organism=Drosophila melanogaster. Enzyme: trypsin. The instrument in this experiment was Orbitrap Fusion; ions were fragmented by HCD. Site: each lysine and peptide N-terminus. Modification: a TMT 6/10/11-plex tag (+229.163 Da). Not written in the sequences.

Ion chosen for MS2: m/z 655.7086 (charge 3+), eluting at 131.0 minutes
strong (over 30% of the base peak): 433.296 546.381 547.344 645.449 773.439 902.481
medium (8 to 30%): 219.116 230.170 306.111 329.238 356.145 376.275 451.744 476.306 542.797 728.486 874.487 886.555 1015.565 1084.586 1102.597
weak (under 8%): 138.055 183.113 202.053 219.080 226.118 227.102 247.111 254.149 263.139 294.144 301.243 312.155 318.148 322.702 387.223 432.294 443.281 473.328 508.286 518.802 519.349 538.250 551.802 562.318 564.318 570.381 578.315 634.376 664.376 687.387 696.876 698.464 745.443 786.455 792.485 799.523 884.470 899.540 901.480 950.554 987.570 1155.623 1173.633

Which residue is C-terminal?
K, that is, lysine.

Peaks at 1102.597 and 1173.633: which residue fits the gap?
Delta = 71.036; match: alanine (A) (residue mass 71.037).

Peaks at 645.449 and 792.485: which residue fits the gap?
The peaks are 147.036 apart, matching methionine (M) with oxidation with residue mass 147.035.

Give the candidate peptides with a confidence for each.
VFAPEEISAM(ox)VLGK
Assignment confidence: very strong

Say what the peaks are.
219.080 is int. AM(ox) | 219.116 is int. M(ox)V-CO | 227.102 is int. PE | 230.170 is tag ion | 247.111 is int. M(ox)V | 301.243 is a1 | 306.111 is int. SAM(ox) | 318.148 is int. AM(ox)V | 329.238 is b1 | 356.145 is int. PEE | 376.275 is y1 | 433.296 is y2 | 476.306 is b2 | 519.349 is a3 | 546.381 is y3 | 547.344 is b3 | 634.376 is parent-CH4SO+++ | 645.449 is y4 | 728.486 is y5-CH4SO | 745.443 is a5 | 773.439 is b5 | 792.485 is y5 | 799.523 is y6-CH4SO | 874.487 is a6 | 884.470 is b6-H2O | 886.555 is y7-CH4SO | 902.481 is b6 | 950.554 is y7 | 987.570 is a7 | 1015.565 is b7 | 1084.586 is b8-H2O | 1102.597 is b8 | 1155.623 is b9-H2O | 1173.633 is b9